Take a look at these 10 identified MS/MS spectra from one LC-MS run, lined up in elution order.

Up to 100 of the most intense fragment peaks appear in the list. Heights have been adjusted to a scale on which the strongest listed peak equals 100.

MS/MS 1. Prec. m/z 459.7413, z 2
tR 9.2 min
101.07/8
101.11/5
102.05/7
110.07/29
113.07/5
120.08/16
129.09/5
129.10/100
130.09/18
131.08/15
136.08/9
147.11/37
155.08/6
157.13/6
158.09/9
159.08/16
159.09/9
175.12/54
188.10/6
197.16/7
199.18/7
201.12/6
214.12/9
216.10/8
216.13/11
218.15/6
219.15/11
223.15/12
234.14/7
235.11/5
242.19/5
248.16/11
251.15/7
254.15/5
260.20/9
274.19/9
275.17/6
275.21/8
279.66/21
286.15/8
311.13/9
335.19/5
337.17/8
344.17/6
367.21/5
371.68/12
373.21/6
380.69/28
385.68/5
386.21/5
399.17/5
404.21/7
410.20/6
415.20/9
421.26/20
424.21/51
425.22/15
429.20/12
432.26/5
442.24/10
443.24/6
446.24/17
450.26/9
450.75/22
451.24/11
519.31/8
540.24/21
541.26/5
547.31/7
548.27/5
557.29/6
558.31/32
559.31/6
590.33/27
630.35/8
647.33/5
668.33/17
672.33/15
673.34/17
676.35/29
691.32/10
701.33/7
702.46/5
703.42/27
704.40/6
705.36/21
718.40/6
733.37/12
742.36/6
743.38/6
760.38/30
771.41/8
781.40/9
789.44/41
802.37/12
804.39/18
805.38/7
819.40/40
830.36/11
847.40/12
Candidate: HLTYEGAK
Estimated probability: 0.90
Not ruled out: VNDEWKK, probability 0.05
Different peptides fit this precursor.
Ions assigned for the leading candidate: 101.11 [imm K], 102.05 [imm E], 110.07 [imm H], 129.10 [y1-H2O], 130.09 [y1-NH3], 136.08 [imm Y], 147.11 [y1], 201.12 [y2-NH3], 218.15 [y2], 223.15 [a2], 251.15 [b2], 275.17 [y3], 404.21 [y4], 668.33 [y6], 701.33 [b6], 781.40 [y7]
Another precursor seems to contribute: ASSDHFVR [z=2] - 159.08 [b2], 175.12 [y1], 274.19 [y2], 421.26 [y3], 558.31 [y4], 673.34 [y5], 760.38 [y6], 847.40 [y7]

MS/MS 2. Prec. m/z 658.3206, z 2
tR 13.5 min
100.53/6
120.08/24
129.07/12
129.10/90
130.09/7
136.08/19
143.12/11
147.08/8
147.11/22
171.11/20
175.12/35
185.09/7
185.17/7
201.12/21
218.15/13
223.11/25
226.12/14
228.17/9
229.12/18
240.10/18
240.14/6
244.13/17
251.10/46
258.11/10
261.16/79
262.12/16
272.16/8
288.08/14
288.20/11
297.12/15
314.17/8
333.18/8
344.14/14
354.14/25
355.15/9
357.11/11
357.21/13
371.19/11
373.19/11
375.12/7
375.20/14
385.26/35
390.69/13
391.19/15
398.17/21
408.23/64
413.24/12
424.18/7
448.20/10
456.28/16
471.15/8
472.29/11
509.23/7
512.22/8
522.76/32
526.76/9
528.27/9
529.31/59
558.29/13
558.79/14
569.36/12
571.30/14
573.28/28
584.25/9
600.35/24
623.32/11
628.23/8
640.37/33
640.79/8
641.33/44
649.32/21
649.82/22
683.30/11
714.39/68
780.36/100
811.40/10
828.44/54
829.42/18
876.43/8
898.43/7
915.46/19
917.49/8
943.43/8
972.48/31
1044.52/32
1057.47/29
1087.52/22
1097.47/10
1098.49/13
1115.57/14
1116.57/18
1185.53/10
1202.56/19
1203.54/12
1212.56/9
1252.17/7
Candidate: LDDGSNGGAGSPLR
Estimated probability: 0.99
Not ruled out: nothing close
Ions assigned: 175.12 [y1], 201.12 [a2], 229.12 [b2], 288.08 [internal-DDG], 288.20 [y2], 344.14 [b3], 385.26 [y3], 472.29 [y4], 529.31 [y5], 600.35 [y6], 649.32 [precursor-H2O++], 649.82 [precursor-NH3++], 714.39 [y8], 811.40 [y9-NH3], 828.44 [y9], 898.43 [y10-NH3], 915.46 [y10], 972.48 [y11], 1087.52 [y12], 1185.53 [y13-NH3], 1202.56 [y13]

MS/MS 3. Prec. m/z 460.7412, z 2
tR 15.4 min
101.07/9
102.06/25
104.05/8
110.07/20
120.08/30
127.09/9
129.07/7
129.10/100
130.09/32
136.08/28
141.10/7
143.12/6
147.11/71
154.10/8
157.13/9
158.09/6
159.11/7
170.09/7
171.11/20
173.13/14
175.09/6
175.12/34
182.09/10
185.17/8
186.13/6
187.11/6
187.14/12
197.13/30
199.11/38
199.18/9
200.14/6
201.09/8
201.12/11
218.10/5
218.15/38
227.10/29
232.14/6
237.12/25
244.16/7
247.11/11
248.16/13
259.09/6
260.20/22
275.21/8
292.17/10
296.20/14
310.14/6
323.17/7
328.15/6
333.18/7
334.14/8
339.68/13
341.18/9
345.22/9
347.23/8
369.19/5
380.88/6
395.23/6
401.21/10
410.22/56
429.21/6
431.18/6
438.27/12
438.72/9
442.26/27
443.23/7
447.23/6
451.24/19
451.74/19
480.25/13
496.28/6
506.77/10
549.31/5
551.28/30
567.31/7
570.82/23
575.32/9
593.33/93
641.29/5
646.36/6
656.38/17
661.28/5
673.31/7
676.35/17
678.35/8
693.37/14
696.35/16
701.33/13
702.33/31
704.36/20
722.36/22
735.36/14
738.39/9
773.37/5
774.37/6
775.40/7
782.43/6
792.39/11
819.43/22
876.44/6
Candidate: TPEPTFTK
Estimated probability: 0.99
Not ruled out: nothing close
Ions assigned: 102.06 [imm E], 120.08 [imm F], 129.10 [y1-H2O], 130.09 [y1-NH3], 147.11 [y1], 171.11 [a2], 199.11 [b2], 248.16 [y2], 310.14 [b3-H2O], 328.15 [b3], 395.23 [y3], 401.21 [y7-H2O++], 410.22 [y7++], 447.23 [internal-PTFT], 451.74 [precursor-H2O++], 496.28 [y4], 575.32 [y5-H2O], 593.33 [y5], 673.31 [b6], 704.36 [y6-H2O], 722.36 [y6], 774.37 [b7], 819.43 [y7]

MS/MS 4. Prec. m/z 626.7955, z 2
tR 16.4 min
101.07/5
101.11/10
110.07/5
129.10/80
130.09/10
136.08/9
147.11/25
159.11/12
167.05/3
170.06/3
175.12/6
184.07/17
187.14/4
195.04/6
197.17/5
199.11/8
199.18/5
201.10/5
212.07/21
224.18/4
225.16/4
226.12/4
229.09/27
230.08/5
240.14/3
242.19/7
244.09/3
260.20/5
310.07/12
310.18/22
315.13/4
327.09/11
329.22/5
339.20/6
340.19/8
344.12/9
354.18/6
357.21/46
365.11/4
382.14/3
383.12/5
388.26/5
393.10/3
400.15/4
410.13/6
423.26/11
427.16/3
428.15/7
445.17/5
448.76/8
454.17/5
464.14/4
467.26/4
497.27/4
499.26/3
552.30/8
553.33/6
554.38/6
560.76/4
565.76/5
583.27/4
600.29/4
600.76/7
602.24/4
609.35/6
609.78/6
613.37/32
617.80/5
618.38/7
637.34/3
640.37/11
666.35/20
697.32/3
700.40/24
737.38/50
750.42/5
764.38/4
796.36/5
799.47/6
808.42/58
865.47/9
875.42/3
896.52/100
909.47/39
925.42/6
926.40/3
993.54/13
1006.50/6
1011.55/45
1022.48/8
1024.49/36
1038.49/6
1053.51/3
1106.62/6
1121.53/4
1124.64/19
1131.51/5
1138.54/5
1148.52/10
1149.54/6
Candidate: NNDTAANELYK
Estimated probability: 0.99
Not ruled out: nothing close
Ions assigned: 101.11 [imm K], 129.10 [y1-H2O], 130.09 [y1-NH3], 136.08 [imm Y], 147.11 [y1], 201.10 [a2], 212.07 [b2-NH3], 229.09 [b2], 310.18 [y2], 315.13 [internal-ANE], 327.09 [b3-NH3], 344.12 [b3], 423.26 [y3], 427.16 [b4-H2O], 428.15 [b4-NH3], 445.17 [b4], 552.30 [y4], 560.76 [y10-H2O++], 666.35 [y5], 737.38 [y6], 808.42 [y7], 909.47 [y8], 1006.50 [y9-H2O], 1024.49 [y9], 1138.54 [y10]
Another precursor seems to contribute: KLDPVSPQQIK [z=2] - 242.19 [b2], 260.20 [y2], 357.21 [b3], 388.26 [y3], 553.33 [b5], 613.37 [y5], 640.37 [b6], 700.40 [y6], 799.47 [y7], 896.52 [y8], 993.54 [b9], 1011.55 [y9], 1106.62 [b10], 1124.64 [y10]

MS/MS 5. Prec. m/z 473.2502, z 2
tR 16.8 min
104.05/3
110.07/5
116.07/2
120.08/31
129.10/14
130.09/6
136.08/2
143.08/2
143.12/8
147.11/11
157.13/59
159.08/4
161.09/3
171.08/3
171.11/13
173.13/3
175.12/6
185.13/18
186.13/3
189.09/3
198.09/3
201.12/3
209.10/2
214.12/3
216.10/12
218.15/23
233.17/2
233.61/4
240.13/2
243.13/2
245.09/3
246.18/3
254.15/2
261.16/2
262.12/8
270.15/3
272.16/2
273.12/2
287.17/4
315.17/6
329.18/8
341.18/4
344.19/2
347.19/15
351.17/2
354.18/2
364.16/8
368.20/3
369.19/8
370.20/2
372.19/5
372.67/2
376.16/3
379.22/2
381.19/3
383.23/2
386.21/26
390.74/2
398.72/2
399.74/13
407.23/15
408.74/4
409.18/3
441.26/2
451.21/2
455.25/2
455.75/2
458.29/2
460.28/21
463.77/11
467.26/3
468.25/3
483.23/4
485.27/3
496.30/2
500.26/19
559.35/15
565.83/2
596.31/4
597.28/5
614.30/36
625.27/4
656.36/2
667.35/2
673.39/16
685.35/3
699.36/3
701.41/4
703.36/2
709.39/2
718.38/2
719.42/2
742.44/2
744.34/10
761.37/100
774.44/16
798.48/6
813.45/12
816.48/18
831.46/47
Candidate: AIFNNPNR
Estimated probability: 0.98
Not ruled out: nothing close
Ions assigned: 120.08 [imm F], 157.13 [a2], 175.12 [y1], 185.13 [b2], 262.12 [internal-FN], 369.19 [y3-NH3], 372.67 [y6-NH3++], 376.16 [internal-FNN], 381.19 [y6++], 386.21 [y3], 483.23 [y4-NH3], 500.26 [y4], 614.30 [y5], 744.34 [y6-NH3], 761.37 [y6]
Another precursor seems to contribute: LGTNVIEAK [z=2] - 147.11 [y1], 171.11 [b2], 218.15 [y2], 272.16 [b3], 347.19 [y3], 460.28 [y4], 485.27 [b5], 559.35 [y5], 673.39 [y6], 774.44 [y7], 831.46 [y8]

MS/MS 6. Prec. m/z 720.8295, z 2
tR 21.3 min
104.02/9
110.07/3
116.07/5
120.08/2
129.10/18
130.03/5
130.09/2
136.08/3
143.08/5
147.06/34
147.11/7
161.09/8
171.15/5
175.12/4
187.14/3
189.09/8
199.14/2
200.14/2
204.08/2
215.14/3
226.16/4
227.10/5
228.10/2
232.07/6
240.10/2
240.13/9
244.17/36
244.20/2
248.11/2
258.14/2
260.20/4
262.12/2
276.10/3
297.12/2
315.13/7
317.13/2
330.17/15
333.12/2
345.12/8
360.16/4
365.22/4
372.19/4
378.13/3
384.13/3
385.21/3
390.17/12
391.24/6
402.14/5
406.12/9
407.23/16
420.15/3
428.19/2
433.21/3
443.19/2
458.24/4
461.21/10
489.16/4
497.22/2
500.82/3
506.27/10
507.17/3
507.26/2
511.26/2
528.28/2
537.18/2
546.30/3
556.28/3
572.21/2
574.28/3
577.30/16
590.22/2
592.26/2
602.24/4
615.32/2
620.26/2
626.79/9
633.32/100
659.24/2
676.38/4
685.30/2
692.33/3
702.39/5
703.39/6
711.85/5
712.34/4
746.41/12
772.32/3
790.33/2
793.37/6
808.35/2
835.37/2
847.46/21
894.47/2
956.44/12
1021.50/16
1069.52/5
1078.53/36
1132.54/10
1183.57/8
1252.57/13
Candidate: STC[+71.0371]GC[+71.0371]TIPEYPK
Estimated probability: 0.90
Not ruled out: nothing close
Ions assigned: 129.10 [y1-H2O], 130.09 [y1-NH3], 136.08 [imm Y], 147.11 [y1], 161.09 [a2], 187.14 [internal-TI-CO], 189.09 [b2], 204.08 [internal-C[+71.0371]G-CO], 215.14 [internal-TI], 226.16 [y2-H2O], 227.10 [internal-PE], 232.07 [internal-C[+71.0371]G], 244.17 [y2], 248.11 [internal-TC[+71.0371]-CO], 276.10 [internal-TC[+71.0371]], 333.12 [internal-TC[+71.0371]G], 390.17 [internal-PEY], 402.14 [b4-H2O], 406.12 [internal-C[+71.0371]GC[+71.0371]], 407.23 [y3], 420.15 [b4], 507.17 [internal-TC[+71.0371]GC[+71.0371]], 511.26 [y8++], 615.32 [y5-H2O], 626.79 [y10++], 633.32 [y5], 746.41 [y6], 790.33 [b7-H2O], 847.46 [y7], 1021.50 [y8], 1078.53 [y9], 1252.57 [y10]

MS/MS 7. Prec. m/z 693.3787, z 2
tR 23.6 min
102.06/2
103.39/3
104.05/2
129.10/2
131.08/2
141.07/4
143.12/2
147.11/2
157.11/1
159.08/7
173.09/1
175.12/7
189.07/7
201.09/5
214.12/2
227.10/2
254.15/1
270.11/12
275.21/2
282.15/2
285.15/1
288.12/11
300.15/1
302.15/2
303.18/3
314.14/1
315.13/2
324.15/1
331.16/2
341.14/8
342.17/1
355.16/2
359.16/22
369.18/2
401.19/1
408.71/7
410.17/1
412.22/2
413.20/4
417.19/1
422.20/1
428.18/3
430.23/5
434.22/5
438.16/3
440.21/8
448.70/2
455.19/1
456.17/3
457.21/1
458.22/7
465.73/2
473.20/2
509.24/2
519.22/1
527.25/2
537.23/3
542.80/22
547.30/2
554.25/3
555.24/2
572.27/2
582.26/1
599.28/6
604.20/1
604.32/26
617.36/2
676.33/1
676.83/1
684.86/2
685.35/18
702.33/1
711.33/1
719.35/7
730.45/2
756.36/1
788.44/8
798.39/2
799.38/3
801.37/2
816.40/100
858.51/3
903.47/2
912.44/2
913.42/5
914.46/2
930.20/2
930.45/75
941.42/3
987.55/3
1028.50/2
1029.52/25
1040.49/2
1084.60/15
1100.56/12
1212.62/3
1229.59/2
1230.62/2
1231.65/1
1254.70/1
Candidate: MGLPEQLNEVKK
Estimated probability: 0.90
Not ruled out: nothing close
Ions assigned: 102.06 [imm E], 104.05 [imm M], 129.10 [y1-H2O], 147.11 [y1], 189.07 [b2], 275.21 [y2], 302.15 [b3], 542.80 [y9++], 617.36 [y5], 684.86 [precursor-NH3++], 730.45 [y6], 858.51 [y7], 987.55 [y8], 1084.60 [y9], 1254.70 [y11]
Another precursor seems to contribute: GTEAVNPDGLMQR [z=2] - 159.08 [b2], 175.12 [y1], 288.12 [b3], 303.18 [y2], 359.16 [b4], 434.22 [y3], 458.22 [b5], 547.30 [y4], 572.27 [b6], 604.32 [y5], 719.35 [y6], 816.40 [y7], 930.45 [y8], 1029.52 [y9], 1100.56 [y10], 1229.59 [y11]

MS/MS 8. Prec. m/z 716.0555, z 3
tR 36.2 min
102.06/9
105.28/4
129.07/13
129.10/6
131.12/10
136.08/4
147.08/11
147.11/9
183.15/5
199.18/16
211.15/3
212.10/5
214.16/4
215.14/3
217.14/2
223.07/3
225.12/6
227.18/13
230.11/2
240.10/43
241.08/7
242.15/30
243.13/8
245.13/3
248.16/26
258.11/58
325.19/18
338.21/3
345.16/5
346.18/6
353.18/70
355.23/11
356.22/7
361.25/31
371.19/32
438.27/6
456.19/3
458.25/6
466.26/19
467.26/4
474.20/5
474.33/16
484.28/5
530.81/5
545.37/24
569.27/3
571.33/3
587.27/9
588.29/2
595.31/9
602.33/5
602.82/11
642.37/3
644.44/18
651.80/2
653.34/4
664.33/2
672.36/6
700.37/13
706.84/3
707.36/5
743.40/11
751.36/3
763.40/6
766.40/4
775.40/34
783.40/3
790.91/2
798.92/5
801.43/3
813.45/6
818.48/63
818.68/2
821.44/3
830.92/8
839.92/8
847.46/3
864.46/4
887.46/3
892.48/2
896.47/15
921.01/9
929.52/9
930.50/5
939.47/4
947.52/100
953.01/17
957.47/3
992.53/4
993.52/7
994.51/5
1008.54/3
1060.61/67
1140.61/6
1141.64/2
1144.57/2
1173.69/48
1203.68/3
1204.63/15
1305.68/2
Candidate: LQLLEPFTPIKDESLM[Oxidation]GAK
Estimated probability: 0.90
Not ruled out: nothing close
Ions assigned: 102.06 [imm E], 129.10 [y1-H2O], 147.11 [y1], 214.16 [a2], 225.12 [b2-NH3], 242.15 [b2], 338.21 [b3-NH3], 355.23 [b3], 653.34 [y12++], 743.40 [y14-CH4SO++], 751.36 [y7], 766.40 [y14-H2O++], 775.40 [y14++], 830.92 [y15-H2O++], 839.92 [y15++], 864.46 [y16-CH4SO++], 887.46 [y16-H2O++], 896.47 [y16++], 921.01 [y17-CH4SO++], 953.01 [y17++], 1204.63 [y11], 1305.68 [y12]

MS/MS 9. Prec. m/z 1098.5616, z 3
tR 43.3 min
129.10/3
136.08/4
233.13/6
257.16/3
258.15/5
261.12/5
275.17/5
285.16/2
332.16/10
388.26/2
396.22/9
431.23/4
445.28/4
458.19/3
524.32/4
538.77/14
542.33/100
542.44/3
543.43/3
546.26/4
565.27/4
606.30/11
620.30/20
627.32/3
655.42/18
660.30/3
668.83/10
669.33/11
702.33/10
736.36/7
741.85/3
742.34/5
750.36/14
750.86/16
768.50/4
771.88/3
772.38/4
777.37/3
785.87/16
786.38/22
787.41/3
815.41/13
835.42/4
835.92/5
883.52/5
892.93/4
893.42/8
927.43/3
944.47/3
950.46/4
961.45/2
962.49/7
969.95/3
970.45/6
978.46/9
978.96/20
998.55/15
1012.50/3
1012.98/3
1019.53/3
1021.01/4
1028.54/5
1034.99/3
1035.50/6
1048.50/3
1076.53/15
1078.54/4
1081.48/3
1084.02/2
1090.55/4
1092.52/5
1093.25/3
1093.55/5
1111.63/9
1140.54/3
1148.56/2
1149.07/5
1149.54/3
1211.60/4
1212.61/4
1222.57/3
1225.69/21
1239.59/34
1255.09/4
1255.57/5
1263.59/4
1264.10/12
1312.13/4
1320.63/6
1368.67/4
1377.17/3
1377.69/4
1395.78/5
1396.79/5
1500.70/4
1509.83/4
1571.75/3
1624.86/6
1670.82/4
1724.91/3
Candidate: ALNHEHIFNYPYAVDNGINLDDILPGLQK
Estimated probability: 0.99
Not ruled out: nothing close
Ions assigned: 129.10 [y1-H2O], 136.08 [imm Y], 233.13 [internal-YP-CO], 257.16 [y2-H2O], 258.15 [y2-NH3], 261.12 [internal-YP], 275.17 [y2], 285.16 [internal-NGI], 332.16 [internal-PYA], 388.26 [y3], 396.22 [internal-PGLQ], 431.23 [internal-PYAV], 445.28 [y4], 458.19 [internal-NLDD], 538.77 [b9++], 542.33 [y5], 546.26 [internal-PYAVD], 565.27 [b5], 620.30 [b10++], 655.42 [y6], 660.30 [b11-NH3++], 668.83 [b11++], 669.33 [b11++ M+1], 702.33 [b6], 741.85 [b12-NH3++], 750.36 [b12++], 750.86 [b12++ M+1], 768.50 [y7], 777.37 [b13-NH3++], 785.87 [b13++], 786.38 [b13++ M+1], 815.41 [b7], 835.42 [b14++], 835.92 [b14++ M+1], 883.52 [y8], 892.93 [b15++], 944.47 [b8-H2O], 962.49 [b8], 969.95 [b17-NH3++], 970.45 [b17-NH3++ M+1], 978.46 [b17++], 978.96 [b17++ M+1], 998.55 [y9], 1019.53 [y19-NH3++], 1034.99 [b18++], 1076.53 [b9], 1111.63 [y10], 1148.56 [b20++], 1211.60 [a10], 1212.61 [a10 M+1], 1222.57 [b10-NH3], 1225.69 [y11], 1239.59 [b10], 1255.09 [b22-NH3++], 1263.59 [b22++], 1395.78 [y13], 1396.79 [y13 M+1], 1509.83 [y14], 1624.86 [y15]

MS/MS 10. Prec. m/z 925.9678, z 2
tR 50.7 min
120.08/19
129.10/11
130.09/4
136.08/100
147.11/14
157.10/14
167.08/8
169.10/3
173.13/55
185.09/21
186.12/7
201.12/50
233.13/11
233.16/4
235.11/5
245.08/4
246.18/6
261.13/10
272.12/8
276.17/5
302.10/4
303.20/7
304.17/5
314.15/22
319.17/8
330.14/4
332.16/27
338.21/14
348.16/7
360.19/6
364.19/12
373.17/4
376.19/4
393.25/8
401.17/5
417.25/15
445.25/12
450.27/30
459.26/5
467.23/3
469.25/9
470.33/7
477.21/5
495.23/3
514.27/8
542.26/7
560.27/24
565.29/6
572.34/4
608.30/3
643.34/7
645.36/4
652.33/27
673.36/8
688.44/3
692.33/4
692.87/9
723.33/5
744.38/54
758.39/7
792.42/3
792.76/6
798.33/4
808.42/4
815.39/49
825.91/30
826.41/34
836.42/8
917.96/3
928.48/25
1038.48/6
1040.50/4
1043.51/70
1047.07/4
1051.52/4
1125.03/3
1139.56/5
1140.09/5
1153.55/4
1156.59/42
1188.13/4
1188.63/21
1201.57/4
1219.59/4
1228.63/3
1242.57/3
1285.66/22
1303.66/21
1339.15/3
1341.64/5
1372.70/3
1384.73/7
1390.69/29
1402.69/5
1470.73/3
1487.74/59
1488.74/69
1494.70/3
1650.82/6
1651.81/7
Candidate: SIYPSFIDIYSDFGVK
Estimated probability: 0.99
Not ruled out: nothing close
Ions assigned: 120.08 [imm F], 129.10 [y1-H2O], 130.09 [y1-NH3], 136.08 [imm Y], 147.11 [y1], 167.08 [internal-PS-H2O], 173.13 [a2], 185.09 [internal-PS], 201.12 [b2], 233.13 [internal-YP-CO], 235.11 [internal-SF], 246.18 [y2], 261.13 [internal-YP], 303.20 [y3], 304.17 [internal-FGV], 314.15 [internal-PSF-H2O], 330.14 [internal-YPS-H2O], 332.16 [internal-PSF], 348.16 [internal-YPS], 364.19 [b3], 376.19 [internal-FID], 445.25 [internal-PSFI], 450.27 [y4], 495.23 [internal-YPSF], 560.27 [internal-PSFID], 565.29 [y5], 652.33 [y6], 744.38 [y13++], 808.42 [b7], 815.39 [y7], 825.91 [y14++], 826.41 [y14++ M+1], 928.48 [y8], 1043.51 [y9], 1139.56 [y10-NH3], 1156.59 [y10], 1303.66 [y11], 1390.69 [y12], 1487.74 [y13], 1488.74 [y13 M+1], 1650.82 [y14], 1651.81 [y14 M+1]
Another precursor seems to contribute: VGDEPSVMDFNHMASLINKFAPIIK [z=3] - 157.10 [b2], 272.12 [b3], 401.17 [b4], 470.33 [y4], 688.44 [y6]

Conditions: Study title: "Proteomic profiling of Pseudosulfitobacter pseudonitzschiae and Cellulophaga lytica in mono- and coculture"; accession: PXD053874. The study covers Cellulophaga lytica and Pseudosulfitobacter pseudonitzschiae. Sample conditions: material: cells from agar colonies; medium: RMAR agar (1.2% agar). Proteins were subjected to digestion with trypsin. Spectra from Orbitrap Exploris 480, fragmentation method HCD.